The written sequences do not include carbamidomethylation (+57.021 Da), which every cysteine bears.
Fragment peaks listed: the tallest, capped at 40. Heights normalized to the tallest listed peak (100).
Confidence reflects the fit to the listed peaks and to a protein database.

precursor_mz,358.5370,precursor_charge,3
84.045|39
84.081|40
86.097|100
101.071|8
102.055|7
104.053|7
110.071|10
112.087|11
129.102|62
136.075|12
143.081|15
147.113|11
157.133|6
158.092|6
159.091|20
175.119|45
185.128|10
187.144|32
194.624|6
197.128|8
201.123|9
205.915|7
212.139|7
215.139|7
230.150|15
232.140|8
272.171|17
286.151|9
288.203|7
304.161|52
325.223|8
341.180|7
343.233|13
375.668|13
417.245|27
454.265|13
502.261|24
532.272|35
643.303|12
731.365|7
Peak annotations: [(175.119, "y1 +R"), (304.161, "y2 +E"), (417.245, "y3 +I"), (532.272, "y4 +D"), (731.365, "y6 +AQ"), (230.150, "b2 +TK"), (343.233, "b3 +I"), (158.092, "y1-NH3"), (286.151, "y2-H2O"), (643.303, "y5-NH3"), (212.139, "b2-H2O"), (325.223, "b3-H2O"), (157.133, "int. IA-CO"), (185.128, "int. IA"), (84.045, "Imm-E-H2O"), (84.081, "Imm-K-NH3"), (86.097, "Imm-L/I"), (101.071, "Imm-Q"), (102.055, "Imm-E"), (112.087, "Imm-R-NH3")]
Top hit: TKIAQDIER, 99%
Modified residues: none; Monoisotopic mass: 1072.5877 Da; Share of listed intensity explained: 61%; From protein: Cytosolic carboxypeptidase 1 (AGTPBP1, Q9UPW5); Residues: 673-681; Organism: Homo sapiens

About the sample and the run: Sampled organism(s): Homo sapiens. Sample details: strain: HEK293T; material: cells. The digesting enzyme was trypsin. The fragments were produced by HCD.